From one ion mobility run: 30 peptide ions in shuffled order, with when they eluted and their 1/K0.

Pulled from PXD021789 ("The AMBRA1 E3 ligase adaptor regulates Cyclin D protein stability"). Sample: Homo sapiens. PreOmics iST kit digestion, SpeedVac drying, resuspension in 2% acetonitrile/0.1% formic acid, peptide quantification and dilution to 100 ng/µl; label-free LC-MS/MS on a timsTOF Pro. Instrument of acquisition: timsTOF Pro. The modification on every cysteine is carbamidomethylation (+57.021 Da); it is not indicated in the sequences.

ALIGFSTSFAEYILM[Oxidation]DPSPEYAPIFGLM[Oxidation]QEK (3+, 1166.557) RT 41.7 min; 1/K0 = 1.169
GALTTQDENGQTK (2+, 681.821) RT 1.5 min; 1/K0 = 0.951
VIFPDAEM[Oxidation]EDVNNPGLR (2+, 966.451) RT 20.7 min; 1/K0 = 1.148
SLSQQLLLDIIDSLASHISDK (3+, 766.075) RT 46.1 min; 1/K0 = 0.985
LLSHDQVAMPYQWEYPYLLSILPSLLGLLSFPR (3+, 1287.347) RT 47.1 min; 1/K0 = 1.191
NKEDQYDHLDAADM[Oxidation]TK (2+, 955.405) RT 7.8 min; 1/K0 = 1.102
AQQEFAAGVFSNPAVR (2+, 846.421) RT 21.1 min; 1/K0 = 1.081
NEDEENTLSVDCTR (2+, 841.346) RT 10.3 min; 1/K0 = 1.046
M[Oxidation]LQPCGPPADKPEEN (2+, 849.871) RT 9.7 min; 1/K0 = 1.064
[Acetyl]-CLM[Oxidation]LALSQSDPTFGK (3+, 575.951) RT 28.6 min; 1/K0 = 0.863
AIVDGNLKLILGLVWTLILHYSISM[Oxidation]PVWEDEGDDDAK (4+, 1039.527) RT 47.1 min; 1/K0 = 1.134
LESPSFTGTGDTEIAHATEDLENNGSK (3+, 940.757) RT 21.7 min; 1/K0 = 1.057
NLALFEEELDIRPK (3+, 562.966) RT 26.1 min; 1/K0 = 0.858
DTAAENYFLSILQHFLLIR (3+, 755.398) RT 47.0 min; 1/K0 = 0.988
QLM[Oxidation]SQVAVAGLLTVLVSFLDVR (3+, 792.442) RT 47.2 min; 1/K0 = 1.107
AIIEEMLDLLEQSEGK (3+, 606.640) RT 40.2 min; 1/K0 = 0.863
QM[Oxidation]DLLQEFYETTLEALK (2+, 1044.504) RT 41.1 min; 1/K0 = 1.219
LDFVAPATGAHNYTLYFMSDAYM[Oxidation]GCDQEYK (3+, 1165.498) RT 29.8 min; 1/K0 = 1.102
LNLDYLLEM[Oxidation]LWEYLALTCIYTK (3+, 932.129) RT 47.1 min; 1/K0 = 1.117
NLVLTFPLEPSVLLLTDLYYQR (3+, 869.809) RT 46.2 min; 1/K0 = 1.108
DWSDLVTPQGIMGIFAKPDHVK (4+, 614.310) RT 35.4 min; 1/K0 = 0.890
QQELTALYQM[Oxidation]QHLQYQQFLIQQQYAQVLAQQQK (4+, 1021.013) RT 30.1 min; 1/K0 = 1.180
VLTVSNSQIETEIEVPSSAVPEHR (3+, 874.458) RT 40.2 min; 1/K0 = 1.121
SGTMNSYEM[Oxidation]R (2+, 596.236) RT 4.5 min; 1/K0 = 0.904
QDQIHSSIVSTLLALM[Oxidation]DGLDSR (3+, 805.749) RT 36.1 min; 1/K0 = 0.954
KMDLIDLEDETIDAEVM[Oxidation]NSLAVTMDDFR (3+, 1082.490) RT 39.6 min; 1/K0 = 1.090
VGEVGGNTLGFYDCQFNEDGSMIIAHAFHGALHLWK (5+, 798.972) RT 36.4 min; 1/K0 = 1.013
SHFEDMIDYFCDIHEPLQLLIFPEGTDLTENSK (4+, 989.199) RT 40.0 min; 1/K0 = 0.971
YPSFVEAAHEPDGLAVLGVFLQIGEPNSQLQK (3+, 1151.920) RT 40.0 min; 1/K0 = 1.150
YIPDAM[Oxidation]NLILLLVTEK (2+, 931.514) RT 40.8 min; 1/K0 = 1.154